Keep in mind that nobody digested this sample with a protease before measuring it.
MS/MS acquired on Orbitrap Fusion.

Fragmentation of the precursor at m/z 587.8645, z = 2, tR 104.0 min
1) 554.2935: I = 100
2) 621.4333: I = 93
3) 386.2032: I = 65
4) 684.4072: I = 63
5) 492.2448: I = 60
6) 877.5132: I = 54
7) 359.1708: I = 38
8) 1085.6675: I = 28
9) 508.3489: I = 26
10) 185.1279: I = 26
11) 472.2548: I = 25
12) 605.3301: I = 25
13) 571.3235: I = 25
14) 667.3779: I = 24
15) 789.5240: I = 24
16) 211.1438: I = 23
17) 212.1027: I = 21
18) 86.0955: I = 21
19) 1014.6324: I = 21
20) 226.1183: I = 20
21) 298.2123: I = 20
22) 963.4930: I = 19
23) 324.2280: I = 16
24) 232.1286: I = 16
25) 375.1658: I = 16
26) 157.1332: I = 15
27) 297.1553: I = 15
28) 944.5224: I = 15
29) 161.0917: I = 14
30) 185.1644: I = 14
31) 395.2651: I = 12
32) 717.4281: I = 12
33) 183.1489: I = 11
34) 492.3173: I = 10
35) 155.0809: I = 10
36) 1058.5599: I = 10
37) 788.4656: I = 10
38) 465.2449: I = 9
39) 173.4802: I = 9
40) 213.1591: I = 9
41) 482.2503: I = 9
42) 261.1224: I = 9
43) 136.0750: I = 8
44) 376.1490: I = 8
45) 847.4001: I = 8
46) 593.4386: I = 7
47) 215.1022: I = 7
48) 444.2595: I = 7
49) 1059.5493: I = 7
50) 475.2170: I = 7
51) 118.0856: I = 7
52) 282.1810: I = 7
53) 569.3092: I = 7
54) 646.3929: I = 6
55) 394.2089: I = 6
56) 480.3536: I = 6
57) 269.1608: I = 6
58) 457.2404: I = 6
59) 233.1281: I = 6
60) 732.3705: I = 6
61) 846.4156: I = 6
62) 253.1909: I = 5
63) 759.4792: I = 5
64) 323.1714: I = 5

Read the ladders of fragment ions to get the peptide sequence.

The precursor sits at m/z 587.8645 with charge 2+, so the neutral mass is 1173.714 Da.

y ladder, starting at 19.018 for water plus a proton, read from the C-terminus:
y2 161.0917: +142.0739 = a mass that would fit A + A
y3 232.1286: +71.0369 = A
y5 386.2032: +154.0746 = a gap that may be G + P (this step gives no order)
y6 457.2404: +71.0372 = A
y7 554.2935: +97.0531 = P
y8 667.3779: +113.0844 = L/I
y10 877.5132: +210.1353 = a gap that may be L/I + P (this step gives no order)
From: last y ion; to: whole peptide (MH+); difference: 297.21 = an unread stretch

b series, read from the N-terminus, starting from a proton (1.007):
b2 185.1279: +184.1206 = a gap that may be A + L/I (this step gives no order)
b3 298.2123: +113.0844 = L/I
b4 395.2651: +97.0528 = P
b5 508.3489: +113.0838 = L/I
b6 621.4333: +113.0844 = L/I
b8 789.5240: +168.0907 = a gap that may be A + P (this step gives no order)
b 1014.6324: +225.1084 = a gap that may be P + Q (this step gives no order)
b 1085.6675: +71.0351 = A
From the last b ion up to MH+ less water: 71.04 = A

Putting the steps together: (184.1206 Da)LPLLPA(154.0746 Da)AAA. This is not a full sequence. L stands for leucine or isoleucine, which have the same mass.

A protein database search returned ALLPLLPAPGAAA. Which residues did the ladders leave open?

AL accounts for the 184.1206 gap (calc. 184.121).
PG accounts for the 154.0746 gap (calc. 154.074).
Its calculated mass is 1173.712 Da, and the precursor gives 1173.714.

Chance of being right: 0.99
Fragment ions: immonium L/I (86.0955) | internal PG (155.0809) | a2 (157.1332) | y2 (161.0917) | internal LP-28 (183.1489) | b2 (185.1279) | internal LP (211.1438) | internal APG (226.1183) | y3 (232.1286) | internal LPA (282.1810) | internal APGA (297.1553) | b3 (298.2123) | internal PAPG (323.1714) | internal LLP (324.2280) | y5 (386.2032) | internal PAPGA (394.2089) | b4 (395.2651) | y6 (457.2404) | internal PAPGAA (465.2449) | a5 (480.3536) | internal PLLPA (492.3173) | b5 (508.3489) | y7 (554.2935) | a6 (593.4386) | b6 (621.4333) | y8 (667.3779) | b8 (789.5240) | y10 (877.5132) | b11 (1014.6324) | b12 (1085.6675)
Probably mixed in: VLPNFLPYNV (2+), giving y1 (118.0856) | b2 (213.1591) | y4 (492.2448) | b5 (571.3235) | y5 (605.3301) | b6 (684.4072) | b8 (944.5224) | y8 (963.4930) | b9 (1058.5599)